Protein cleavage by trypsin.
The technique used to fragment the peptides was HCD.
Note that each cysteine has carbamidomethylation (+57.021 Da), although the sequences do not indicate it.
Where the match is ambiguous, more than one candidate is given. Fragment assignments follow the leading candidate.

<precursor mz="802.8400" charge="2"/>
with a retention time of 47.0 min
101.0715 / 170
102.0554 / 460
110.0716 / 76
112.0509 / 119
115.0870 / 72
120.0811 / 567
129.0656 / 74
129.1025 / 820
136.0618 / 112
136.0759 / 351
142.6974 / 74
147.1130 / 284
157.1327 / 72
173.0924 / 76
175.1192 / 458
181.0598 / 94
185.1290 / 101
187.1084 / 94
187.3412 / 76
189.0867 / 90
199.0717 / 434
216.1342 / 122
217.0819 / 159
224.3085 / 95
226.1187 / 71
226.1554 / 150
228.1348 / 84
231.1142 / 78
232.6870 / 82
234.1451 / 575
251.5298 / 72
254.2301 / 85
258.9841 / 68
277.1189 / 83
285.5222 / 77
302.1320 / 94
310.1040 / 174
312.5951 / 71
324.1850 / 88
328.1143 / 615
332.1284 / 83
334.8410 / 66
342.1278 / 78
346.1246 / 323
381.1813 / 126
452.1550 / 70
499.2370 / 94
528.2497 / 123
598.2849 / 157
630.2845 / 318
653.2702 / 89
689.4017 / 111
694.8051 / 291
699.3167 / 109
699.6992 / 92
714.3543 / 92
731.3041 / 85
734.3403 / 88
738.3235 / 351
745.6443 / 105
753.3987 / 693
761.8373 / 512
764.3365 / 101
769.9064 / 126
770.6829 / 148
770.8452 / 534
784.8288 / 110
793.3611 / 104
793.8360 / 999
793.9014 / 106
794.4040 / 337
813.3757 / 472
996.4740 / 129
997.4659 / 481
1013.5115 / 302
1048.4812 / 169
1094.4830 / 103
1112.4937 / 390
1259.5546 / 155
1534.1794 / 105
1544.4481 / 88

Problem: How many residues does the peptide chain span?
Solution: Its length is 13 residues.

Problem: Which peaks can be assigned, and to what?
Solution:
| m/z | ion |
|---|---|
| 147.1130 | y1 |
| 234.1451 | y2 |
| 381.1813 | y3 |
| 528.2497 | y4 |
| 753.3987 | y6 |
| 997.4659 | y8 |
| 499.2370 | y8^2+ |
| 1112.4937 | y9 |
| 1259.5546 | y10 |
| 630.2845 | y10^2+ |
| 694.8051 | y11^2+ |
| 738.3235 | y12^2+ |
| 217.0819 | b2 |
| 346.1246 | b3 |
| 129.1025 | y1-H2O |
| 216.1342 | y2-H2O |
| 689.4017 | y6-CH4SO |
| 1094.4830 | y9-H2O |
| 598.2849 | y10-CH4SO^2+ |
| 199.0717 | b2-H2O |
| 328.1143 | b3-H2O |
| 102.0554 | a1 |
| 189.0867 | a2 |
| 770.8452 | parent-CH4SO^2+ |
| 793.8360 | parent-H2O^2+ |
| 226.1554 | PK internal |
| 277.1189 | EF internal |
| 342.1278 | DEP internal |
| 120.0811 | F immonium |

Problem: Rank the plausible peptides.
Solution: {"ESEFDDEPKFM[Oxidation]SK": "very high"}

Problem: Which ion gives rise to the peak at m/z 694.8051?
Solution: Ion y11^2+ is the peak at m/z 694.8051: the last 11 residues (EFDDEPKFMSK), charge 2+.

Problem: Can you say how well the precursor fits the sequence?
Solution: The error is -3.6 ppm relative to the theoretical m/z of 802.8429.